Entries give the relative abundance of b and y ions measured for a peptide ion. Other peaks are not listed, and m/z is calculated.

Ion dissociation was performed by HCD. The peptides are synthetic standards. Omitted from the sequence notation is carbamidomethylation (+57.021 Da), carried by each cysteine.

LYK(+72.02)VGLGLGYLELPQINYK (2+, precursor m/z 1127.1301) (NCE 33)
147.113 9 y1
277.155 9 b2
310.176 9 y2
424.219 25 y3
477.271 54 b3
537.303 18 y4
665.362 3 y5
762.414 100 y6
875.499 13 y7
1004.541 7 y8
1117.625 8 y9
1337.710 13 y11
1507.816 9 y13
1677.921 5 y15

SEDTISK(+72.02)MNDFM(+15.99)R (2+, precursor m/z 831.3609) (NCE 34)
175.119 45 y1
217.082 100 b2
322.154 7 y2
332.109 37 b3
417.198 6 b7 2+
433.157 57 b4
469.223 14 y3
584.250 10 y4
698.293 25 y5
829.333 30 y6
1029.449 19 y7
1116.481 73 y8
1229.565 10 y9
1330.613 5 y10

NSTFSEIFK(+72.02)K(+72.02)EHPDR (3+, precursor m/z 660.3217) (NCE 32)
175.119 44 y1
194.103 1 y3 2+
202.082 51 b2
262.632 1 y4 2+
290.146 3 y2
303.130 11 b3
327.154 2 y5 2+
387.199 100 y3
427.212 8 y6 2+
450.198 2 b4
524.258 38 y4
527.270 18 y7 2+
537.230 1 b5
600.804 40 y8 2+
653.300 35 y5
657.346 32 y9 2+
666.273 1 b6
721.867 21 y10 2+
765.383 62 y11 2+
779.357 1 b7
838.918 35 y12 2+
853.416 37 y6
889.441 20 y13 2+
926.425 1 b8
932.957 7 y14 2+
1053.532 25 y7
1200.601 28 y8
1313.685 5 y9
1442.727 2 y10
1529.759 3 y11
1676.828 1 y12
1689.812 1 b13